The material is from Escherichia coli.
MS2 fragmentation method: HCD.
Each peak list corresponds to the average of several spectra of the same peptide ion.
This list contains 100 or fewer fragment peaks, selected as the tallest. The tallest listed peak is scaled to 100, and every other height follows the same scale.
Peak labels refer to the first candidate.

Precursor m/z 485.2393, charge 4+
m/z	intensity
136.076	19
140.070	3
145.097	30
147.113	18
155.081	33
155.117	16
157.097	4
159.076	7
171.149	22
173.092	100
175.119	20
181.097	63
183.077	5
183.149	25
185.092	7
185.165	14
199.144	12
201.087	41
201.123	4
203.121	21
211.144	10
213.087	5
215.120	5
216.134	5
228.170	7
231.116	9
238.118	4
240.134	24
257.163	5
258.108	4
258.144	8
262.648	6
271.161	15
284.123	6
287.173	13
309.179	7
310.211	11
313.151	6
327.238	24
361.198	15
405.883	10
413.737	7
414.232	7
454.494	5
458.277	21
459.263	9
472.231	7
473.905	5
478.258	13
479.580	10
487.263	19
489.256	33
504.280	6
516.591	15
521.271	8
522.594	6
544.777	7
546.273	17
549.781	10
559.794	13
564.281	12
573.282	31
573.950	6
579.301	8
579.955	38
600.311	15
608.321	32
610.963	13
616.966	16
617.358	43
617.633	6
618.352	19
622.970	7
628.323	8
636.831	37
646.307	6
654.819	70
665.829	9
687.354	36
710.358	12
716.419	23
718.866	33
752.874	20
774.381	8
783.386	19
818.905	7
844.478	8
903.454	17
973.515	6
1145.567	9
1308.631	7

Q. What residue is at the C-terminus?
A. R, that is, arginine.

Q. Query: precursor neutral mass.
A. The calculation (m/z − 1.00728) × 4 returns 1936.928 Da.

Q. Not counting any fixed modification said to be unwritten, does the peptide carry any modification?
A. No reportable modification.

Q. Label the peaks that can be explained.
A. y1 175.119, y2 361.198, y3 489.256, y4^2 309.179, y5 716.419, y6 844.478, y7 973.515, y7^2 487.263, y8^2 544.777, y9 1145.567, y9^2 573.282, y10 1308.631, y10^2 654.819, y11^2 718.866, y11^3 479.580, y12^2 783.386, y12^3 522.594, y13^2 818.905, y13^3 546.273, y14^3 579.955, y15^3 622.970, b2 201.087, y3-NH3 472.231, y6-NH3^2 414.232, y7-H2O^2 478.258, y9-H2O^2 564.281, y10-NH3^2 646.307, y11-NH3^2 710.358, y12-H2O^2 774.381, b2-H2O 183.077, b3-H2O 284.123, a2 173.092, int(VK) 228.170, int(EK-H2O) 240.134, int(KQ) 257.163, int(EQ) 258.108, int(EK) 258.144, imm(Y) 136.076

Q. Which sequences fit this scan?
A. AETAEKYGDEQVKQWR - 0.99